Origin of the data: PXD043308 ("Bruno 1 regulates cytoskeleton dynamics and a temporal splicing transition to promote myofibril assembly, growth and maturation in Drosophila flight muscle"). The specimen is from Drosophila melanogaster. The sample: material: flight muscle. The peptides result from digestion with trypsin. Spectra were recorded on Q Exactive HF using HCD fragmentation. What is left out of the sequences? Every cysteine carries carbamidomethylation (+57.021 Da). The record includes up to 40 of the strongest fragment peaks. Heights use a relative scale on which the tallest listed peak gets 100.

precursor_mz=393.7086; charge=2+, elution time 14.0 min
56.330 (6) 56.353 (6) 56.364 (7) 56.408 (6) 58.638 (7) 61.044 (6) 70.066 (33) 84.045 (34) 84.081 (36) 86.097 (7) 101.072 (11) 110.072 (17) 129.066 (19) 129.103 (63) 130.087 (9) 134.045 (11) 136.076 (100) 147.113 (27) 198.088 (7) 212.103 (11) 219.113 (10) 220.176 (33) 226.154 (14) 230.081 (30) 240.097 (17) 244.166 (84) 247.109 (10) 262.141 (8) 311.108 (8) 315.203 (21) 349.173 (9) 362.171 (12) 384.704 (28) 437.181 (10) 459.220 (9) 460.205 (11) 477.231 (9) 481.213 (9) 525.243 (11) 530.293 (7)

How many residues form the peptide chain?
The peptide has 7 residues.

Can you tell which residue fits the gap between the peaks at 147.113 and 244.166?
A gap of 97.053 fits proline (P), residue mass 97.053.

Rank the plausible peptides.
QQNTAPK
How sure: 99%

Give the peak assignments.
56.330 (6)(?) 56.353 (6)(?) 56.364 (7)(?) 56.408 (6)(?) 58.638 (7)(?) 61.044 (6)(?) 70.066 (33)(imm P) 84.045 (34)(imm Q-NH3) 84.081 (36)(imm K-NH3) 86.097 (7)(?) 101.072 (11)(a1) 110.072 (17)(?) 129.066 (19)(?) 129.103 (63)(y1-H2O) 130.087 (9)(y1-NH3) 134.045 (11)(?) 136.076 (100)(?) 147.113 (27)(y1) 198.088 (7)(?) 212.103 (11)(?) 219.113 (10)(?) 220.176 (33)(?) 226.154 (14)(y2-H2O) 230.081 (30)(?) 240.097 (17)(b2-NH3) 244.166 (84)(y2) 247.109 (10)(?) 262.141 (8)(?) 311.108 (8)(?) 315.203 (21)(y3) 349.173 (9)(?) 362.171 (12)(?) 384.704 (28)(parent-H2O++) 437.181 (10)(?) 459.220 (9)(?) 460.205 (11)(?) 477.231 (9)(?) 481.213 (9)(?) 525.243 (11)(b5-H2O) 530.293 (7)(y5)

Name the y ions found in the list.
y1, y2, y3 and y5.

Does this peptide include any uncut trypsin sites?
It has none.